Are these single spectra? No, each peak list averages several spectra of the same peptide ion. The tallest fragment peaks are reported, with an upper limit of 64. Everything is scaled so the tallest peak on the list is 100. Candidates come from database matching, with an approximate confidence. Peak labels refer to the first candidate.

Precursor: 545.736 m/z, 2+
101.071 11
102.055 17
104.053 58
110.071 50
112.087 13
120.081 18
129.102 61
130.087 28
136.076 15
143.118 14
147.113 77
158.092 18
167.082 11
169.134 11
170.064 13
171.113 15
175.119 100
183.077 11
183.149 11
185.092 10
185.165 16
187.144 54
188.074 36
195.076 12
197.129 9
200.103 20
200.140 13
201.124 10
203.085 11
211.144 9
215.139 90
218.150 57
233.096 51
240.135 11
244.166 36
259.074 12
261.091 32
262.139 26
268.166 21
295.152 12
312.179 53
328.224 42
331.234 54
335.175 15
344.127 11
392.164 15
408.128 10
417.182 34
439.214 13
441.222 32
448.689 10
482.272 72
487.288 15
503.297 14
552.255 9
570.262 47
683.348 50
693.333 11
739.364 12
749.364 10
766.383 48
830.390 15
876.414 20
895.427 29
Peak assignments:
175.119 → y1 +R
312.179 → y2 +H
441.222 → y3 +E
570.262 → y4 +E
683.348 → y5 +L
830.390 → y6 +M[Oxidation]
261.091 → b2 +ME
408.128 → b3 +M[Oxidation]
158.092 → y1-17
295.152 → y2-17
552.255 → y4-18
766.383 → y6-64
895.427 → y7-64
344.127 → b3-64
233.096 → a2
102.055 → E immonium
104.053 → M immonium
110.071 → H immonium
112.087 → R-17 immonium
First choice: MEM[Oxidation]LEEHR, very strong
Molecular formula: C43H71N13O16S2; Intensity explained: 38%; Bond coverage: 6 of 7; Stretches of unproven order: M1-E2

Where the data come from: The sample was prepared from Escherichia coli. Fragmentation: HCD.